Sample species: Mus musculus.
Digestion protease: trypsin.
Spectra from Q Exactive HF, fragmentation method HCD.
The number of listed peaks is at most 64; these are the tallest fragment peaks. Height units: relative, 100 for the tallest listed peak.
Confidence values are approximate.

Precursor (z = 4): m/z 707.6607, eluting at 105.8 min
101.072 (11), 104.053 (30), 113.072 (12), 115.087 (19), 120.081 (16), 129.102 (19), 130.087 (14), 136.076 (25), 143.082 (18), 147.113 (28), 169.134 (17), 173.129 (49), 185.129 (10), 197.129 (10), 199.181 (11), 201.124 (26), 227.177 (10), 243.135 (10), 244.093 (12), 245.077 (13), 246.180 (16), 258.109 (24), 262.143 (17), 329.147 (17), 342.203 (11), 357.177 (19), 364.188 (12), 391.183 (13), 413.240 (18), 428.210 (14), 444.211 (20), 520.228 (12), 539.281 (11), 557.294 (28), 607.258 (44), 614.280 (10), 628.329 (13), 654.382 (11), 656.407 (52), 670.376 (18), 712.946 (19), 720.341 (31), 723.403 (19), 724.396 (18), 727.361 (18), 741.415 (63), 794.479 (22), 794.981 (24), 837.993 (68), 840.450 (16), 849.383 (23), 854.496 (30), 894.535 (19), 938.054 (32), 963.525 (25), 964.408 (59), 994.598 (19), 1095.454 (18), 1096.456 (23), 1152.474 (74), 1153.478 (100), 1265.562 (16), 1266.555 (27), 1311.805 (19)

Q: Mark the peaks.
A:
  837.993 y15++
  656.407 y12++
  173.129 y3++
  938.054 y17++
  147.113 y1+
  136.076 imm(Y)
  258.109 b3+
  794.981 y14++ 13C
  794.479 y14++
  1311.805 y12+
  115.087 a2+
  994.598 y18++
  357.177 internal ADAV
  712.946 y13++
  894.535 y16++
  129.102 y1-H2O+
  413.240 internal GEIL
  727.361 b8+
  143.082 b2+
  329.147 b4+
  840.450 b9+
  246.180 y2+
  130.087 y1-NH3+
  428.210 b5+
  364.188 internal LSY
  614.280 b7+

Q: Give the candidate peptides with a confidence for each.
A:
#1 AADAVGEILLSLSYLPTAERLTVVVVK (very high, 99%)
Looks chimeric with: SLQDIIAILGMDELSEEDK (3+), giving b2+ 201.124, y3+ 391.183, b4+ 444.211, y4+ 520.228, b5+ 557.294, y5+ 607.258, b6+ 670.376, y6+ 720.341, b7+ 741.415, y7+ 849.383, b8+ 854.496, y8+ 964.408, y9+ 1095.454, y10+ 1152.474, y11+ 1265.562